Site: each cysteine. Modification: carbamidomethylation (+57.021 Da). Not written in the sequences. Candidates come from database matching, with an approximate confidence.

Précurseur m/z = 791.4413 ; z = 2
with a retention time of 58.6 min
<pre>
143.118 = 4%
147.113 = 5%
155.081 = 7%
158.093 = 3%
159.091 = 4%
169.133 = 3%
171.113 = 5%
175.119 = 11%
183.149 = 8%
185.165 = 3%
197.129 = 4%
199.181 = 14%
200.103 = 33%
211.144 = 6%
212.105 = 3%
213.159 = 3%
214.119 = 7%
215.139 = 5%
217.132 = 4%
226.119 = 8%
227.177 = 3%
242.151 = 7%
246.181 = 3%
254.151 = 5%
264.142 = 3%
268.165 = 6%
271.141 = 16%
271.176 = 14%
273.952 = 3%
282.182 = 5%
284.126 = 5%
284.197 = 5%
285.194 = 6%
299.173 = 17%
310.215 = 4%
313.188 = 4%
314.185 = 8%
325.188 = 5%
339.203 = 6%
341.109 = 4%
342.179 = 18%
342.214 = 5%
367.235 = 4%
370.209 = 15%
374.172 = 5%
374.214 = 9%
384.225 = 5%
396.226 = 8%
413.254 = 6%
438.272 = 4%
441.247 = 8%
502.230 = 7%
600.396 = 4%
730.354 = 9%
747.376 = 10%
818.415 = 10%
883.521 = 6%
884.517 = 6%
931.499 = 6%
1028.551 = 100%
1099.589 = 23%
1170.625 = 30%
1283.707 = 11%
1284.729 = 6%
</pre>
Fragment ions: y9 at 1028.551 | b3 at 200.103 | y11 at 1170.625 | y10 at 1099.589 | b4 at 299.173 | a4 at 271.176 | y12 at 1283.707 | y1 at 175.119 | y6 at 747.376 | y7 at 818.415 | y6-NH3 at 730.354 | y3 at 374.214 | PI-CO internal at 183.149 | AAV internal at 242.151 | PFEQ internal at 502.230 | PI internal at 211.144 | y8 at 931.499 | API internal at 282.182 | AV internal at 171.113 | AVI internal at 284.197 | PFE internal at 374.172 | AV-CO internal at 143.118 | VI internal at 213.159 | VI-CO internal at 185.165 | y1-NH3 at 158.093
Putative peptide: GAAVIAAPIAPFEQAR
Confidence: high
Mass error: +0.4 ppm
Share of listed intensity explained: 59%
Cleavages seen: 10 of 15
From protein: Sulfate adenylyltransferase (MET3, A0A175WGJ7)
Taxon: Madurella mycetomatis
Observed mass: 1580.868 Da

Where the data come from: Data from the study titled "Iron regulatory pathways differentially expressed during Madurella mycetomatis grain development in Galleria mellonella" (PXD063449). The specimen is from Madurella mycetomatis. Recorded for this sample: strain: MM55; material: mycelia; treatment: iron limitation; time: 7 days; medium: iron-deplete yeast nitrogen base with glucose and glutamine, pH 6.5; extract: SDS lysate, FASP tryptic digest. Cleaved with trypsin. The spectra come from Q Exactive, and fragmentation was by HCD.